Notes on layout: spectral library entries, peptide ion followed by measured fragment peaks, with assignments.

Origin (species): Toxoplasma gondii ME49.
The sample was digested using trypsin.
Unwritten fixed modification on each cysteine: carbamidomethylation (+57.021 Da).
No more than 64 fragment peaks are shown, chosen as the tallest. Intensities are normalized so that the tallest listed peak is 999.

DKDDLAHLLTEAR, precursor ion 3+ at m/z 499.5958
901.473[152]
839.475[152] <y7>
802.410[185]
795.366[315] <b7>
793.412[129]
703.443[106]
702.414[576] <y6>
689.338[243]
680.342[123]
665.330[157]
658.305[301] <b6>
627.328[999] <y11++>
618.321[140] <y11-H2O++>
611.411[166]
610.327[161]
589.332[908] <y5>
569.814[294] <y10++>
560.303[129]
524.281[152]
521.275[105]
517.817[116]
511.269[130] <b9++>
506.285[133]
493.921[350] <precursor-NH3+++>
493.164[218]
490.769[246]
481.785[257]
476.246[717] <y4>
472.759[167]
472.294[161]
465.212[126]
464.584[107]
463.808[277]
461.256[538] <y12+++>
458.814[105]
455.632[240]
455.219[151]
454.731[328] <b8++>
450.593[113]
443.275[174]
442.255[128]
440.730[111]
438.223[116]
424.187[150]
420.240[423] <y7++>
401.718[314]
398.187[578] <b7++>
397.246[198]
384.188[127]
375.192[135]
359.160[125] <b3>
345.169[254]
331.167[300]
310.201[266]
257.125[106]
246.156[363] <y2>
244.129[114] <b2>
227.143[188]
226.121[313] <b2-H2O>
209.092[139]
199.147[151]
197.129[130]
175.119[184] <y1>
159.095[116]
Estimated confidence: almost certain

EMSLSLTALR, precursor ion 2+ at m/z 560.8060
914.541[33]
893.410[44]
860.520[693] <y8>
843.472[128]
842.510[51] <y8-H2O>
815.469[51]
791.875[34]
773.488[234] <y7>
764.371[55]
730.389[127]
701.861[31]
668.364[73]
660.403[999] <y6>
657.651[38]
642.379[68]
631.319[51]
625.310[49]
573.367[426] <y5>
553.346[337]
551.729[39]
544.279[41]
542.783[60]
536.285[35]
535.232[48]
533.763[43]
530.228[101] <b5-H2O>
527.486[33]
521.797[43]
518.209[39]
512.221[72]
506.767[50]
502.244[43]
484.727[40]
477.039[33]
471.768[47]
460.286[375] <y4>
456.288[44]
443.211[87]
425.185[39]
415.203[88]
397.179[68]
359.233[117]
348.122[50] <b3>
332.165[34] <internal MSL>
330.120[194]
321.700[46] <y6-H2O++>
312.117[68]
306.161[36]
302.128[48]
288.182[101]
277.166[58]
270.144[39]
261.094[88]
243.101[87]
233.096[289] <a2>
219.128[47]
215.116[111]
213.115[38]
201.124[94] <internal SL>
199.167[41]
185.105[210]
175.119[110] <y1>
173.120[152]
167.080[112]
Estimated confidence: almost certain